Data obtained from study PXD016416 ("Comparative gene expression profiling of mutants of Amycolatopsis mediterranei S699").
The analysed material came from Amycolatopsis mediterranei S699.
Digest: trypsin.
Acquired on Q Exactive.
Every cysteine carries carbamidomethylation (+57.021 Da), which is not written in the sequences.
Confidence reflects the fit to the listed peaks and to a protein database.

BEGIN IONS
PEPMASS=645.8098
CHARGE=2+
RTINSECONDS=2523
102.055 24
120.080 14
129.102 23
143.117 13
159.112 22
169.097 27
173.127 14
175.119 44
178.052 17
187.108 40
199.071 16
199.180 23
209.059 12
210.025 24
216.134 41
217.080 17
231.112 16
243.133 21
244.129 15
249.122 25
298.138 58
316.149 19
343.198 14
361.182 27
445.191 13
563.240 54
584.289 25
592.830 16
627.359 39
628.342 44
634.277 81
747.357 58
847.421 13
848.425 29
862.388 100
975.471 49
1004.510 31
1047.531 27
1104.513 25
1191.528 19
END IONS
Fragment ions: immonium E at 102.055, a2 at 159.112, b2-H2O at 169.097, y1 at 175.119, b2 at 187.108, internal SE-H2O at 199.071, internal SE at 217.080, internal EL at 243.133, b3-H2O at 298.138, b3 at 316.149, y3 at 361.182, internal SELD at 445.191, y5 at 563.240, y6 at 634.277, y7 at 747.357, y8 at 862.388, y9 at 975.471, y10 at 1104.513
Possible peptides:
#1 VSELDLASDADR: 0.99
Formula: C52H87N15O23 | Explained intensity: 58% | Source protein: Amino acid adenylation domain-containing protein (RAM_32025, A0A9R0UBM1) | Residues: 115-126 | Protein's organism: Amycolatopsis mediterranei